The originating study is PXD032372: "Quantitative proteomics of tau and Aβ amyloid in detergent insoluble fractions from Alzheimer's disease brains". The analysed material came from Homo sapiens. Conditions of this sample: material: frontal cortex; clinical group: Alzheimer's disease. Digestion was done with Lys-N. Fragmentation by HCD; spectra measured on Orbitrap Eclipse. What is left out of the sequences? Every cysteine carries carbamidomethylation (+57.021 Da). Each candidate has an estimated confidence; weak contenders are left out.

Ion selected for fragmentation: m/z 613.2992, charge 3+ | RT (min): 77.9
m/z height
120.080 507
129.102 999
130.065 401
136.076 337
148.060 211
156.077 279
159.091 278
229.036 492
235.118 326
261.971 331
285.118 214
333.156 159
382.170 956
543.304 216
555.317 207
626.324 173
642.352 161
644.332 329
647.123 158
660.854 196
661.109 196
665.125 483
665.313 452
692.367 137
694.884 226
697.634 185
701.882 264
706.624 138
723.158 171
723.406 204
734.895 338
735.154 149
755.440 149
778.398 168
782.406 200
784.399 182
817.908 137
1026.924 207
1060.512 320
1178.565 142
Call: KSGAQATWTELPWPHE
Estimated probability: 90%
PTMs: none
Formula: C84H120N22O25
Monoisotopic mass: 1836.8795 Da
Cleavages seen: 6 of 15
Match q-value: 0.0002
Taxon: Homo sapiens
Neutral mass: 1836.876 Da
Interpreted peaks: 148.060 is y1; 159.091 is imm(W); 285.118 is y2; 333.156 is y5^2; 382.170 is y3; 626.324 is b7-H2O; 644.332 is b7; 665.313 is y5; 778.398 is y6; 1060.512 is b10